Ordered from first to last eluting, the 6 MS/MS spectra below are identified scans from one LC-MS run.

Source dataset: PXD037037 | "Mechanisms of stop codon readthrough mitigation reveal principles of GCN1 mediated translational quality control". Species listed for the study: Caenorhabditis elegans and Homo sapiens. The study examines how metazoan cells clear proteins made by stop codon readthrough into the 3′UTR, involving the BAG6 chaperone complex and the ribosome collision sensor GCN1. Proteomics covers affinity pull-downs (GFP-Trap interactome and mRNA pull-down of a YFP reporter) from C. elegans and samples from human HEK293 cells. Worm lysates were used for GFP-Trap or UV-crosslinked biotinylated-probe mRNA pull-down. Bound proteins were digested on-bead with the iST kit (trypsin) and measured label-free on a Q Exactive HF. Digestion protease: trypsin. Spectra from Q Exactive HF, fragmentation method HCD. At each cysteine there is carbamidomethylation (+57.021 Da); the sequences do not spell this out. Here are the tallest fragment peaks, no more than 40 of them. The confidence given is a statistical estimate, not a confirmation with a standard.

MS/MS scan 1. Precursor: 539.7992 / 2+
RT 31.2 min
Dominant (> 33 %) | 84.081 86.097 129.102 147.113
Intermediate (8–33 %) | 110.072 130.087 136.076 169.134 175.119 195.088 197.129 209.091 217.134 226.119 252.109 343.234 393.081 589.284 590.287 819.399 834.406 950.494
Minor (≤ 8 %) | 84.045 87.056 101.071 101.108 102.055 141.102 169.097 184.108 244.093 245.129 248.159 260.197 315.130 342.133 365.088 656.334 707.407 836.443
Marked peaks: {"147.113": "y1 +K", "260.197": "y2 +I", "707.407": "y6", "836.443": "y7 +E", "950.494": "y8 +N", "656.334": "b6", "819.399": "b7 +Y", "129.102": "y1-H2O", "130.087": "y1-NH3", "226.119": "b2-NH3", "101.108": "a1", "315.130": "internal NEA", "84.045": "E-H2O immonium", "84.081": "K-NH3 immonium", "86.097": "L/I immonium", "87.056": "N immonium", "102.055": "E immonium", "136.076": "Y immonium"}
Best candidate: KNEAVNYIK (confidence 0.99)
Elemental formula: C48H79N13O15 | Precursor error: +1.8 ppm

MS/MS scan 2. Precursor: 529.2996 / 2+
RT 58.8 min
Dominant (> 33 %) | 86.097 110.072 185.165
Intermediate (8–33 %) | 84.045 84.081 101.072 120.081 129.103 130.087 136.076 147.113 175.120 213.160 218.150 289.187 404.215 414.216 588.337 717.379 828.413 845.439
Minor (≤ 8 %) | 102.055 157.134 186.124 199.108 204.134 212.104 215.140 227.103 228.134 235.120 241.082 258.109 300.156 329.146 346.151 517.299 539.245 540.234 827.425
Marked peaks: {"147.113": "y1 +K", "218.150": "y2 +A", "289.187": "y3 +A", "404.215": "y4 +D", "517.299": "y5 +L", "588.337": "y6 +A", "717.379": "y7 +E", "845.439": "y8 +Q", "213.160": "b2 +IV", "129.103": "y1-H2O", "130.087": "y1-NH3", "827.425": "y8-H2O", "828.413": "y8-NH3", "414.216": "y8-H2O++", "185.165": "a2", "228.134": "internal VQ", "258.109": "internal QE", "300.156": "internal ALD", "329.146": "internal QEA", "84.045": "E-H2O immonium", "84.081": "K-NH3 immonium", "86.097": "L/I immonium", "101.072": "Q immonium", "102.055": "E immonium"}
Best candidate: IVQEALDAAK (confidence 0.99)
Elemental formula: C46H80N12O16 | Precursor error: +2.9 ppm

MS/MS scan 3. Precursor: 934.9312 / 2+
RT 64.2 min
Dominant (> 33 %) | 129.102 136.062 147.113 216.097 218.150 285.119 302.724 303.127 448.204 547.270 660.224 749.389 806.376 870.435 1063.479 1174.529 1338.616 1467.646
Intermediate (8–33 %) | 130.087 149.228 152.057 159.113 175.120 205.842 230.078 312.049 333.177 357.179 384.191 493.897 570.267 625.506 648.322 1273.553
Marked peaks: {"147.113": "y1 +K", "218.150": "y2 +A", "333.177": "y3 +D", "448.204": "y4 +D", "547.270": "y5 +V", "648.322": "y6 +T", "1338.616": "y12", "1467.646": "y13 +E", "216.097": "b2 +TN", "303.127": "b3 +S", "806.376": "b7", "1063.479": "b9 +EQ", "129.102": "y1-H2O", "130.087": "y1-NH3", "1174.529": "y11-NH3", "285.119": "b3-H2O", "384.191": "b4-H2O"}
Best candidate: TNSVEFQEQGTTVDDAK (confidence 0.99)
Elemental formula: C77H121N21O33 | Precursor error: +2.3 ppm

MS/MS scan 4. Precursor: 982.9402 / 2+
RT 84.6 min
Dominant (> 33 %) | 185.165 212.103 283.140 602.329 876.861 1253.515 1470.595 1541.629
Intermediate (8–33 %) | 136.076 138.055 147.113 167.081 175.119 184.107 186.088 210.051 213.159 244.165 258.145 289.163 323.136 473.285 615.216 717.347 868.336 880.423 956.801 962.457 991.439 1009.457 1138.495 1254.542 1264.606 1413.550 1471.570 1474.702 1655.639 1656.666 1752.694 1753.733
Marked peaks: {"175.119": "y1 +R", "289.163": "y2 +N", "473.285": "y4 +AL", "602.329": "y5 +E", "717.347": "y6 +D", "880.423": "y7 +Y", "1009.457": "y8 +E", "1138.495": "y9 +E", "1253.515": "y10 +D", "1413.550": "y11 +C", "1470.595": "y12 +G", "1541.629": "y13 +A", "1655.639": "y14 +N", "1752.694": "y15 +P", "876.861": "y15++", "213.159": "b2 +IV", "991.439": "y8-H2O", "868.336": "y15-NH3++", "185.165": "a2", "184.107": "internal PN-CO", "186.088": "internal NA", "212.103": "internal PN", "283.140": "internal PNA", "615.216": "internal PNAGCD", "136.076": "Y immonium"}
Best candidate: IVPNAGCDEEYDEALNR (confidence 0.99)
Elemental formula: C81H125N23O32S | Precursor error: +3.9 ppm

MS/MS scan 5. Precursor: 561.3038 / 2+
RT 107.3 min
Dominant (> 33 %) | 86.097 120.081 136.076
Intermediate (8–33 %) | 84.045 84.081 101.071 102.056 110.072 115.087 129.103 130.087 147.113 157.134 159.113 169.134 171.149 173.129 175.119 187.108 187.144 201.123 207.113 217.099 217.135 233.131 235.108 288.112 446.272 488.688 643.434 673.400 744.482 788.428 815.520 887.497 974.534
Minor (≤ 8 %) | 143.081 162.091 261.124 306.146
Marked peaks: {"175.119": "y1 +R", "446.272": "y4 +GTL", "673.400": "y6 +NL", "788.428": "y7 +D", "887.497": "y8 +V", "974.534": "y9 +S", "235.108": "b2 +FS", "217.099": "b2-H2O", "207.113": "a2", "159.113": "internal SV-CO", "187.108": "internal SV", "86.097": "L/I immonium", "120.081": "F immonium"}
Best candidate: FSVDNLGTLR (confidence 0.99)
Elemental formula: C49H80N14O16 | Precursor error: +4.8 ppm

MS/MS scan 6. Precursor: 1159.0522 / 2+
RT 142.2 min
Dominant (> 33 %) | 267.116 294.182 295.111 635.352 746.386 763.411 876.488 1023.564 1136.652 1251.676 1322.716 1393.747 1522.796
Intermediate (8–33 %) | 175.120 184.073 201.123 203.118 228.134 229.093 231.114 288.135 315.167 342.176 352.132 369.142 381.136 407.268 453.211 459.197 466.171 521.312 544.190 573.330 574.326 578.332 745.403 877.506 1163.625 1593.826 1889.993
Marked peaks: {"294.182": "y2 +FK", "407.268": "y3 +L", "521.312": "y4 +N", "578.332": "y5 +G", "635.352": "y6 +G", "763.411": "y7 +Q", "876.488": "y8 +I", "1023.564": "y9 +F", "1136.652": "y10 +L", "1251.676": "y11 +D", "1322.716": "y12 +A", "1393.747": "y13 +A", "1522.796": "y14 +E", "1593.826": "y15 +A", "295.111": "b2 +M[Oxidation]F", "352.132": "b3 +G", "466.171": "b5 +GG", "746.386": "y7-NH3", "231.114": "b2-CH4SO", "288.135": "b3-CH4SO", "459.197": "b6-CH4SO", "267.116": "a2", "228.134": "internal NL", "229.093": "internal GGN", "342.176": "internal GGNL"}
Best candidate: M[Oxidation]FGGGGSNAEAADLFIQGGNLFK (confidence 0.99)
Elemental formula: C102H153N27O33S | Precursor error: +2.3 ppm